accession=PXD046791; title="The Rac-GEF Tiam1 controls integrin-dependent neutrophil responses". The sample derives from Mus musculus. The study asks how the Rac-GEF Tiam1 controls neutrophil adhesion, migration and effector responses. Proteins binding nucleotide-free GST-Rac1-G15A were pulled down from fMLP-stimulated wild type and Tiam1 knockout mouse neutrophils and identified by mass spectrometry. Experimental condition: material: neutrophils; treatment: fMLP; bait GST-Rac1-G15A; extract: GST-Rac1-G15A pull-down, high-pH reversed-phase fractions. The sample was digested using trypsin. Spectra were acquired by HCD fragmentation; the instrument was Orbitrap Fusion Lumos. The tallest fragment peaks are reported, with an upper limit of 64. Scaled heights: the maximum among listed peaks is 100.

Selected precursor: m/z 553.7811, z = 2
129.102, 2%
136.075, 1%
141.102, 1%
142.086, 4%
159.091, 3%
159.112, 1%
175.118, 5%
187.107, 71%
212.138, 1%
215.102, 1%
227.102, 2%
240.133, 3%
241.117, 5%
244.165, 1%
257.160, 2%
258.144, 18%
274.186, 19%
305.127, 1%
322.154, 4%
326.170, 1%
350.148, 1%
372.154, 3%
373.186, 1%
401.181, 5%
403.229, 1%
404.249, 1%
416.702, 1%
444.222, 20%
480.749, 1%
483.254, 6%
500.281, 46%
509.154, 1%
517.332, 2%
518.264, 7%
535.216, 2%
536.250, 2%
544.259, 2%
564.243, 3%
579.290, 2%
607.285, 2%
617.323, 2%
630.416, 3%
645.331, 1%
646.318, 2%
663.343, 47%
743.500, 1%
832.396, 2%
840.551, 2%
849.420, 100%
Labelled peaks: 175.118 y1 | 274.186 y2 | 403.229 y3 | 500.281 y4 | 663.343 y5 | 849.420 y6 | 518.264 y7++ | 258.144 b2 | 444.222 b3 | 607.285 b4 | 257.160 y2-NH3 | 483.254 y4-NH3 | 645.331 y5-H2O | 646.318 y5-NH3 | 832.396 y6-NH3 | 416.702 y6-NH3++ | 240.133 b2-H2O | 241.117 b2-NH3 | 579.290 a4 | 227.102 int. PE | 322.154 int. WY-CO | 326.170 int. PEV | 350.148 int. WY | 373.186 int. K[+58.0055]W | 536.250 int. K[+58.0055]WY | 136.075 imm(Y) | 159.091 imm(W)
Candidate: AK[+58.0055]WYPEVR (75%)
Measured neutral mass: 1105.548 Da